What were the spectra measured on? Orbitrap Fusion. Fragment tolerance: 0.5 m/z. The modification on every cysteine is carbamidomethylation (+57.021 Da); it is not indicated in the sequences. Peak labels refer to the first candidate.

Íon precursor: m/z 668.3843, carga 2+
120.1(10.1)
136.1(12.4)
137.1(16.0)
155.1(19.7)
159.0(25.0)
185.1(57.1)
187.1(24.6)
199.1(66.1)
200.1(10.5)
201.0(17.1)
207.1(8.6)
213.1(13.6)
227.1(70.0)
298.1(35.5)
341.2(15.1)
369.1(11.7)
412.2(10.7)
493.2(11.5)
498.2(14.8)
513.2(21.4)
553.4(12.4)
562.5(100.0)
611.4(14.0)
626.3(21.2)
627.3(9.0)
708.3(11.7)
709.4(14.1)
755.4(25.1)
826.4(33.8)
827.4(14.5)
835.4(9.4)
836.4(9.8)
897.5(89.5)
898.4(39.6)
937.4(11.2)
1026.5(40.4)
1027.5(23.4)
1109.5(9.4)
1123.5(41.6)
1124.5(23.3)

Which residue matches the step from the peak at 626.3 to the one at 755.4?
The match is glutamate (E): gap 129.1, residue mass 129.0.

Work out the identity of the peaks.
155.1: y1 +K[+8.0142]
341.2: y3 +SV
412.2: y4 +A
513.2: y5 +T
626.3: y6 +I
755.4: y7 +E
826.4: y8 +A
897.5: y9 +A
1026.5: y10 +E
1123.5: y11 +P
562.5: y11++
213.1: b2 +LV
137.1: y1-H2O
369.1: y7-H2O++
493.2: b5-NH3
185.1: a2
553.4: y11-H2O++ or a6
627.3: y6 isotope
827.4: y8 isotope
898.4: y9 isotope
1027.5: y10 isotope
1124.5: y11 isotope

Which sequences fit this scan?
#1 LVPEAAEITASVK[+8.0142]: 0.99

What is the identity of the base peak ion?
Peak m/z 562.5 -> y11++: the last 11 residues (PEAAEITASVK), charge 2+.

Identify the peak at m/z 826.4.
m/z 826.4 is assigned as y8, that is, the last 8 residues (AEITASVK), charge 1+.

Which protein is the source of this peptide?
Protein RUFY3 (RUFY3, Q7L099), residues 139 to 151.